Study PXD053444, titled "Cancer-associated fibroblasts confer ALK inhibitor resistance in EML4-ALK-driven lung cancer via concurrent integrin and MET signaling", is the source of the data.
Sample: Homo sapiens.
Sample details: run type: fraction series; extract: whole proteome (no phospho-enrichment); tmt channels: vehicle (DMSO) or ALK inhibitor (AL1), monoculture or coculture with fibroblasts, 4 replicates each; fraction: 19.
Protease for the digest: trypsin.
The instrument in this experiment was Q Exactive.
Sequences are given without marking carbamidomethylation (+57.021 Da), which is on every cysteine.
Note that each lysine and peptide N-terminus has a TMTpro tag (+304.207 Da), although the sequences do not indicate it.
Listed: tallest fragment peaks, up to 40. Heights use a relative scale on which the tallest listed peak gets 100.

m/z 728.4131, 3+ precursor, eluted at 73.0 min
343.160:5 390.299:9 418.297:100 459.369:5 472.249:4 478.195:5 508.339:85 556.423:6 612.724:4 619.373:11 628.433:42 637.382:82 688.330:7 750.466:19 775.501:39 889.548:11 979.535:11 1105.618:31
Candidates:
#1 IPLFNTDVDNLEGK (confident)
Elemental formula: C86[13C]14H161N19[15N]4O30
Theoretical neutral mass: 2182.2131 Da
Precursor mass error: +2.0 ppm
Share of listed intensity explained: 96%
Bond coverage: 9 of 13
Order taken from the database: P2-L3, T6-D7, D9-N10, G13-K14
Ion assignments: 343.16 int(DNL), 390.30 a1, 418.30 b1, 478.20 int(FNTD), 508.34 y2, 619.37 y3-18, 628.43 b3, 637.38 y3, 688.33 int(PLFNTD), 750.47 y4, 775.50 b4, 889.55 b5, 979.54 y6, 1105.62 b7